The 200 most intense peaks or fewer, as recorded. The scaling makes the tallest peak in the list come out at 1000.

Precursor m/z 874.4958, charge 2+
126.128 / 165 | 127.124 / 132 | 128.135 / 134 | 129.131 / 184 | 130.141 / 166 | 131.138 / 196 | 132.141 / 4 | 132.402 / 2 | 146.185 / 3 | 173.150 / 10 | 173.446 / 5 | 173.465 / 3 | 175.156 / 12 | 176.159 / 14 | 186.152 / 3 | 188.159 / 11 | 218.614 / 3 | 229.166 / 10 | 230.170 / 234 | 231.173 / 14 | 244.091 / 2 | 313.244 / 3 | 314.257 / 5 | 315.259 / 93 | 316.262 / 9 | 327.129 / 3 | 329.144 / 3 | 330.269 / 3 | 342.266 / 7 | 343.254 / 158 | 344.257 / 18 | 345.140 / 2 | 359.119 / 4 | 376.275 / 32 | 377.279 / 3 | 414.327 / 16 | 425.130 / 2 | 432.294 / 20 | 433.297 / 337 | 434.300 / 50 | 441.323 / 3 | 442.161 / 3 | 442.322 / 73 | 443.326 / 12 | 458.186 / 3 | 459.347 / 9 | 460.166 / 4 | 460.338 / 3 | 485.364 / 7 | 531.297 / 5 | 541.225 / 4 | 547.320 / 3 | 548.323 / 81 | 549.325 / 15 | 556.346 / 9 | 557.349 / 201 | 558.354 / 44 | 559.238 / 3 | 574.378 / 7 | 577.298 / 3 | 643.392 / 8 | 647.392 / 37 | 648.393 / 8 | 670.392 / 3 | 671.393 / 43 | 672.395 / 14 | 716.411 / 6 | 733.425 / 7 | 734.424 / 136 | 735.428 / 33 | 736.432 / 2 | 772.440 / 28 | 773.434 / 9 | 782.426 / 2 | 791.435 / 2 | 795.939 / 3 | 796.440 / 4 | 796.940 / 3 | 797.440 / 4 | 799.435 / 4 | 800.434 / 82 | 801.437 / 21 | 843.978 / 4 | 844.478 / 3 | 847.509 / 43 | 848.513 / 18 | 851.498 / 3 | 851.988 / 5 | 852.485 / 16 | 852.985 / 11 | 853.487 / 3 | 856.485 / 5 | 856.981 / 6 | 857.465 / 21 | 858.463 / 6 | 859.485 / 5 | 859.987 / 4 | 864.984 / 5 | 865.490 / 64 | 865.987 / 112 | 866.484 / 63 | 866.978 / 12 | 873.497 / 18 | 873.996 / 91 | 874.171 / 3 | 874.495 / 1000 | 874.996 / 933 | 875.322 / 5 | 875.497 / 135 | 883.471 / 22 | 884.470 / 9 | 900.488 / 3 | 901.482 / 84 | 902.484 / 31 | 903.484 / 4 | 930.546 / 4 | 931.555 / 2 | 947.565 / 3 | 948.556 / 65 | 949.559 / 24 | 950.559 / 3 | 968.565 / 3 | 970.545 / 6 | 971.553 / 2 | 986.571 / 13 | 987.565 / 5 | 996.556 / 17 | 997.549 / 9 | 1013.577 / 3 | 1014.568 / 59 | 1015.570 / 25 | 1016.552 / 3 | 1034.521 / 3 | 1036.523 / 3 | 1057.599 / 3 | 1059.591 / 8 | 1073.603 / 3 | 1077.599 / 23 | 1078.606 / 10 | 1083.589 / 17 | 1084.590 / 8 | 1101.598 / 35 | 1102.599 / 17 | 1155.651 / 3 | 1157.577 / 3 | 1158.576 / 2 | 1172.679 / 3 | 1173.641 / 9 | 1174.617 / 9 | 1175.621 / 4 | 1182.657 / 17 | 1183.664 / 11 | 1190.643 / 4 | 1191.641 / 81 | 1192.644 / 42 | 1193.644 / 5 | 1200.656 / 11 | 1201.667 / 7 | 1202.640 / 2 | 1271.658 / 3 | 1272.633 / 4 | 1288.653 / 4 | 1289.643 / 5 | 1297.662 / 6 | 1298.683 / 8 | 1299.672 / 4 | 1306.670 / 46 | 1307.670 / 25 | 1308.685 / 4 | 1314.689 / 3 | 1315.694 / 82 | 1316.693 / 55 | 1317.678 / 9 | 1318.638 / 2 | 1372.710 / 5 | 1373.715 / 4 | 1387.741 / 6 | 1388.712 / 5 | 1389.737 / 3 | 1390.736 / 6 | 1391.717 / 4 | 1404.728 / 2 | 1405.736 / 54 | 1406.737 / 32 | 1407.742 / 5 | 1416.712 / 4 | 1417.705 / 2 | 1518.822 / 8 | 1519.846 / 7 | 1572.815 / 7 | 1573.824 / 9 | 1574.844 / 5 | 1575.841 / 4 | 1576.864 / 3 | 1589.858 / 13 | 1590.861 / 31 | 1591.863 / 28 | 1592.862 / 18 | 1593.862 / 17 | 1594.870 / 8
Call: (tmt)-IVDNETISVDGK(tmt)
Estimated probability: 0.99
Modifications: a TMT 6/10/11-plex tag on the N-terminus and a TMT 6/10/11-plex tag on K12 | Molecular formula: C70[13C]8H132N16[15N]2O26 | Monoisotopic mass: 1746.9769 Da | Matched intensity: 90% | Bonds covered: 11 of 11 | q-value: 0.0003
Peak annotations: 376.275 is y1, 433.297 is y2, 548.323 is y3, 647.392 is y4, 734.424 is y5, 847.509 is y6, 948.556 is y7, 1077.599 is y8, 1191.641 is y9, 1306.670 is y10, 1405.736 is y11, 343.254 is b1, 442.322 is b2, 557.349 is b3, 671.393 is b4, 800.434 is b5, 901.482 is b6, 1014.568 is b7, 1101.598 is b8, 1200.656 is b9, 1315.694 is b10, 1372.710 is b11, 531.297 is y3-NH3, 716.411 is y5-H2O, 930.546 is y7-H2O, 1059.591 is y8-H2O, 1173.641 is y9-H2O, 1174.617 is y9-NH3, 1288.653 is y10-H2O, 1289.643 is y10-NH3, 1388.712 is y11-NH3, 782.426 is b5-H2O, 883.471 is b6-H2O, 996.556 is b7-H2O, 1083.589 is b8-H2O, 1182.657 is b9-H2O, 315.259 is a1, 414.327 is a2, 772.440 is a5, 986.571 is a7, 1073.603 is a8, 1172.679 is a9, 865.490 is precursor-H2O^2, 865.987 is precursor-NH3^2, 874.495 is precursor^2, 244.091 is NE internal, 327.129 is NET-H2O internal, 329.144 is VDN internal, 345.140 is NET internal, 359.119 is DNE internal, 458.186 is VDNE internal, 460.166 is DNET internal, 230.170 is intact tag, 126.128 is reporter ion, 127.124 is reporter ion, 128.135 is reporter ion, 129.131 is reporter ion, 130.141 is reporter ion, 131.138 is reporter ion, 132.141 is reporter ion 13C, 231.173 is intact tag 13C, 316.262 is a1 13C, 344.257 is b1 13C, 377.279 is y1 13C, 434.300 is y2 13C, 443.326 is b2 13C, 549.325 is y3 13C, 558.354 is b3 13C, 648.393 is y4 13C, 672.395 is b4 13C, 735.428 is y5 13C, 736.432 is y5 13C2, 801.437 is b5 13C, 848.513 is y6 13C, 866.484 is precursor-NH3^2 13C, 866.978 is precursor-NH3^2 13C2, 874.996 is precursor^2 13C, 875.497 is precursor^2 13C2, 884.470 is b6-H2O 13C, 902.484 is b6 13C, 903.484 is b6 13C2, 931.555 is y7-H2O 13C, 949.559 is y7 13C, 950.559 is y7 13C2, 1015.570 is b7 13C, 1078.606 is y8 13C, 1084.590 is b8-H2O 13C, 1102.599 is b8 13C, 1175.621 is y9-NH3 13C, 1183.664 is b9-H2O 13C, 1192.644 is y9 13C, 1193.644 is y9 13C2, 1201.667 is b9 13C, 1307.670 is y10 13C, 1316.693 is b10 13C, 1373.715 is b11 13C, 1406.737 is y11 13C, 1407.742 is y11 13C2

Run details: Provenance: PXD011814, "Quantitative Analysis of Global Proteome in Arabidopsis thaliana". The biological source of the sample is Arabidopsis thaliana. Sample details: material: seedling. Proteins were subjected to digestion with trypsin. Instrument: Q Exactive; fragmentation: HCD.